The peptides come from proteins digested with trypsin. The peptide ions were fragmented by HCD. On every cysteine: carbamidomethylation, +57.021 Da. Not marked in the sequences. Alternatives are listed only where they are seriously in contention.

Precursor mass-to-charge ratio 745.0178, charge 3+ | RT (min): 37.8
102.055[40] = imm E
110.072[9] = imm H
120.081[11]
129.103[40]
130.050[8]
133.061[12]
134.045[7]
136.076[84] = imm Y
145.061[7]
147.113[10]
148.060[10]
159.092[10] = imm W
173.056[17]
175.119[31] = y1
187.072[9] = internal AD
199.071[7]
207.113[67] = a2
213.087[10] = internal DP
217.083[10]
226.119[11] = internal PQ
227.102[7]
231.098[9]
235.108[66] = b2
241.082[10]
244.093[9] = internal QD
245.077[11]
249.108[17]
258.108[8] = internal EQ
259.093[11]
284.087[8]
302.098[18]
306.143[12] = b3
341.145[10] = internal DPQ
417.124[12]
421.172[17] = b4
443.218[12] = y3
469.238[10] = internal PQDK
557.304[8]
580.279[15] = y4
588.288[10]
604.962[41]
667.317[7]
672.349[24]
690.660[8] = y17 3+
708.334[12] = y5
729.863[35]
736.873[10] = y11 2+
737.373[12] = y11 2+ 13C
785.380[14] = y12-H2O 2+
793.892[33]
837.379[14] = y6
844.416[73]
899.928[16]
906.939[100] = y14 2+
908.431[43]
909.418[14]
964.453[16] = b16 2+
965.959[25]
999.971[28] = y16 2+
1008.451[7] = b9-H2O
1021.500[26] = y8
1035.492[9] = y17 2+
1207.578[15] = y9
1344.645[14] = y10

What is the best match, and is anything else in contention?
YAADPQDKHWLAEQHHMR
Assignment confidence: very strong, 99%